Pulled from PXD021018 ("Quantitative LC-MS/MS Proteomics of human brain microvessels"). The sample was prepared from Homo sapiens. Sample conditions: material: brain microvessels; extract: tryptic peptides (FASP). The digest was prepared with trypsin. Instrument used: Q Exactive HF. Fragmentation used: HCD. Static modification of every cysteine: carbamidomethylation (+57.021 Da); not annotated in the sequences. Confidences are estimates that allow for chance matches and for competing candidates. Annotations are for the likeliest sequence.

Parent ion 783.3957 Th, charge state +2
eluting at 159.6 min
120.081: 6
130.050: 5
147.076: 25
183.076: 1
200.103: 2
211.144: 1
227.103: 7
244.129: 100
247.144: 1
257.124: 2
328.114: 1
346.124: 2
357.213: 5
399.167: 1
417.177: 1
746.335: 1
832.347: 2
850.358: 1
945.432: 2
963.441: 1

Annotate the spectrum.
mz,ion
120.081,imm. F
130.050,y1-NH3+
147.076,y1+
183.076,b2-NH3+
200.103,b2+
211.144,LP internal
227.103,y2-NH3+
244.129,y2+
247.144,VF internal
257.124,b3+
328.114,TED-H2O internal
346.124,TED internal
357.213,y3+
832.347,b8-H2O+
850.358,b8+
945.432,b9-H2O+
963.441,b9+

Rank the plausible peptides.
AQGFTEDTIVFLPQ, 0.99

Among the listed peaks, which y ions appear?
y1, y2 and y3.